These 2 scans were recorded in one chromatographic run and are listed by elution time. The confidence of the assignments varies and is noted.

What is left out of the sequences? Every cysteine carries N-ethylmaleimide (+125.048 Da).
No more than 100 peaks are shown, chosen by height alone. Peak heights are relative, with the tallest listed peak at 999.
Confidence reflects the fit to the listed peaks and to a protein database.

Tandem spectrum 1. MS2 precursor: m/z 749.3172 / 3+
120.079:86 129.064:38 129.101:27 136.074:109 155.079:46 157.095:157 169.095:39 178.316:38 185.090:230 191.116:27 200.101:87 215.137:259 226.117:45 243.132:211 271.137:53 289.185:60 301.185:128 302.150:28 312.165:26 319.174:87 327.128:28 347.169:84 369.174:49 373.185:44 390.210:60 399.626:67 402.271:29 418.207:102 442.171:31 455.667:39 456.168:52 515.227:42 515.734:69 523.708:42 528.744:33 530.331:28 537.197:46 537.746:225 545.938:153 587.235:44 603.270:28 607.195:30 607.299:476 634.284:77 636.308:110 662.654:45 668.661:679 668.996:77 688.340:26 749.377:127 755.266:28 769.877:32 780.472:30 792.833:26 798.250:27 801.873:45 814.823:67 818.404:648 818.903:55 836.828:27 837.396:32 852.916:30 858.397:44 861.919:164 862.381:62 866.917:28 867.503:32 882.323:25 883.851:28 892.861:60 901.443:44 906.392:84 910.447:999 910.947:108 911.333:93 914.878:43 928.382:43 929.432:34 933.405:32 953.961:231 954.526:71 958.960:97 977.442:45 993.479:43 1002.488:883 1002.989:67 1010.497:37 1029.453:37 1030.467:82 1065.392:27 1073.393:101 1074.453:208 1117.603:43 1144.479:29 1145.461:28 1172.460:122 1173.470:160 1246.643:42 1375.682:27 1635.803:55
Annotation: {"120.079": "Imm-F", "129.064": "b2", "129.101": "y1-18", "136.074": "Imm-Y", "200.101": "b3", "301.185": "y3", "319.174": "a4", "347.169": "b4", "390.210": "a5", "418.207": "b5", "528.744": "y11-18^2", "537.746": "y11^2", "634.284": "y6", "906.392": "y9", "914.878": "y17^2", "977.442": "y10", "1073.393": "b10", "1172.460": "b11", "1173.470": "b11+i"}
Peptide candidates: {"AGAFAPNDIYVPAGNTGM(ox)EPGK, carrying an iron(III) ion in place of three protons (+52.911 Da) at an undetermined site": "about even"}
Observed mass: 2244.930 Da

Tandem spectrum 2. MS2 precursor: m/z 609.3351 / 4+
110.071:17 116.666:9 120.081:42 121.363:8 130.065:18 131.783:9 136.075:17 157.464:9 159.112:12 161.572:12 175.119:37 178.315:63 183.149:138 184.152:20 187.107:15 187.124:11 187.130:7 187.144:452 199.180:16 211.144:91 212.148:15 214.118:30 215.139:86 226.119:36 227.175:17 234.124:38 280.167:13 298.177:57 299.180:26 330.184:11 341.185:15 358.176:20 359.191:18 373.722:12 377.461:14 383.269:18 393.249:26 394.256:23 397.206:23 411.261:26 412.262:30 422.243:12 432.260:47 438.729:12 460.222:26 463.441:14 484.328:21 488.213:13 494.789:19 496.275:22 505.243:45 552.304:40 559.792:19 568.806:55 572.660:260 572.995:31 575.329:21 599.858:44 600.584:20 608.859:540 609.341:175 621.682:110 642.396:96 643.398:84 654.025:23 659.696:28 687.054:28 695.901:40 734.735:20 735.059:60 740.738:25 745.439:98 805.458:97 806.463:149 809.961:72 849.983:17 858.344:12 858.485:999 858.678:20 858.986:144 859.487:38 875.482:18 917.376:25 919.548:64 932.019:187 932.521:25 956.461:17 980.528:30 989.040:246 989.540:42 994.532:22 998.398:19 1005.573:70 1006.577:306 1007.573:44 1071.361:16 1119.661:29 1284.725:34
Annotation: {"110.071": "Imm-H", "120.081": "Imm-F", "159.112": "int SV-28", "175.119": "y1", "183.149": "int PI-28", "184.152": "int PI-28+i", "187.107": "int SV", "187.144": "a2", "199.180": "int IL-28", "211.144": "int PI", "212.148": "int PI+i", "214.118": "int VN", "215.139": "b2", "227.175": "int IL", "341.185": "b4-18", "358.176": "int GSVN", "359.191": "b4", "432.260": "y4", "488.213": "int NFPE", "572.660": "y15^3", "572.995": "y15^3+i", "609.341": "parent^4", "621.682": "y16^3", "659.696": "y17^3", "695.901": "y12^2", "740.738": "y20^3", "745.439": "y13^2", "809.961": "y14^2", "858.485": "y15^2", "858.986": "y15^2+i", "859.487": "y15^2+2i", "932.019": "y16^2", "932.521": "y16^2+i", "980.528": "y17-17^2", "989.040": "y17^2", "989.540": "y17^2+i"}
Peptide candidates: {"TIGSVNFPEVNLRPILHDGTVR": "highly likely"}
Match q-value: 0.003; Observed mass: 2433.311 Da

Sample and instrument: Species in the dataset: Yarrowia lipolytica and Rhodotorula toruloides. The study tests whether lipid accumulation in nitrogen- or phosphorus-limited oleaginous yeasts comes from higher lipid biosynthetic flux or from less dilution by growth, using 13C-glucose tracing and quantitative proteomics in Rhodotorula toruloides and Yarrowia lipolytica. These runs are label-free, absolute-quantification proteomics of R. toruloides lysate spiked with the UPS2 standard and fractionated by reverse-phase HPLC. Experimental condition: strain: IFO0880; material: cells; method: label-free data-dependent acquisition, Orbitrap Fusion Lumos. Proteins were proteolysed with trypsin. How were the ions fragmented? By HCD.